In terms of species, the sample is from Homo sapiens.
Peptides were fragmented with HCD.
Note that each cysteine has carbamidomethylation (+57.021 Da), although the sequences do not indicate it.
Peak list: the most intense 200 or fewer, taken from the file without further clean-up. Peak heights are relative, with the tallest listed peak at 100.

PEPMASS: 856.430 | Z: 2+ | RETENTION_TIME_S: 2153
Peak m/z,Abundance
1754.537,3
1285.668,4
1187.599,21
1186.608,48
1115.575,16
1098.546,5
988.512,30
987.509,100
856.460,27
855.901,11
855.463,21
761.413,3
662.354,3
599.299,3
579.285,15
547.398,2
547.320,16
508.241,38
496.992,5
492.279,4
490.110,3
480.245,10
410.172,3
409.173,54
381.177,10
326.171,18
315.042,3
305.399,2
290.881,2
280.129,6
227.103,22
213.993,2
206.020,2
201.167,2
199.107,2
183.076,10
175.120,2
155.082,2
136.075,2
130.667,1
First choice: [+42.0106]-TGPEVAQPEVDTTLGR
Chance of being right: 0.99
Competing matches: none
Matched intensity: 74%
Source protein: Carboxylesterase 3 (CES3, Q6UWW8)
Observed mass: 1710.845 Da
Interpreted peaks: 155.082 is internal GP | 175.120 is y1 | 183.076 is b2-H2O | 199.107 is internal PE-CO | 227.103 is internal PE | 280.129 is b3-H2O | 326.171 is internal PEV | 409.173 is b4-H2O | 508.241 is b5-H2O | 547.320 is y5 | 579.285 is b6-H2O | 662.354 is y6 | 761.413 is y7 | 987.509 is y9 | 988.512 is y9 isotope | 1098.546 is y10-NH3 | 1115.575 is y10 | 1186.608 is y11 | 1285.668 is y12